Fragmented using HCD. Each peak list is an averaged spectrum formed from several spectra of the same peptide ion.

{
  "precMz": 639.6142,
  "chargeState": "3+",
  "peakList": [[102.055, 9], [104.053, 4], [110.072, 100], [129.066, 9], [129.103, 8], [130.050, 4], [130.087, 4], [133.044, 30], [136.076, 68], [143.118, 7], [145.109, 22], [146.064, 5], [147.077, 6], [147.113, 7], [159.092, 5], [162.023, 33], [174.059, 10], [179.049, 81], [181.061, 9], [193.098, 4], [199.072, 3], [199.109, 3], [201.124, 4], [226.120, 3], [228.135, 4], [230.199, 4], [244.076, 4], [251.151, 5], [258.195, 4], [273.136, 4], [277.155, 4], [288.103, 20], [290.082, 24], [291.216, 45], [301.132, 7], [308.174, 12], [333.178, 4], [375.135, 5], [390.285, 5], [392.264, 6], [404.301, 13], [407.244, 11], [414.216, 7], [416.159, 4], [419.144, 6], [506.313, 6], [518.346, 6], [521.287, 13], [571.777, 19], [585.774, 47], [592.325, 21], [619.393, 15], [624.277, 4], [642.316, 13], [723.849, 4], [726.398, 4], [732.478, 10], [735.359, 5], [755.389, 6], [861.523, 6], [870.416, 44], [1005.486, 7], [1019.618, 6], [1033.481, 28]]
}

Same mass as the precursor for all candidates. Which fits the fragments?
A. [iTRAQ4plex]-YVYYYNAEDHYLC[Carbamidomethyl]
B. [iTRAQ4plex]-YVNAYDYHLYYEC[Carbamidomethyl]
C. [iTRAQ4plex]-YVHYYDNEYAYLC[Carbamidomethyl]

The answer is B, [iTRAQ4plex]-YVNAYDYHLYYEC[Carbamidomethyl]. The counts of b and y ions that match are 3 for A, 11 for B and 4 for C.

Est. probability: 0.99
Fragment matches: 179.049 y1 +C[Carbamidomethyl], 308.174 b1 +[iTRAQ4plex]-Y, 407.244 b2 +V, 521.287 b3 +N, 592.325 b4 +A, 755.389 b5 +Y, 870.416 b6 +D, 1033.481 b7 +Y, 585.774 b8²⁺ +H, 642.316 b9²⁺ +L, 723.849 b10²⁺ +Y, 290.082 y2-H2O, 1005.486 a7, 251.151 int(HL), 273.136 int(YH-CO), 277.155 int(LY), 301.132 int(YH), 414.216 int(YHL), 416.159 int(DYH), 102.055 imm(E), 110.072 imm(H), 133.044 imm(C(cam)), 136.076 imm(Y), 145.109 cleaved tag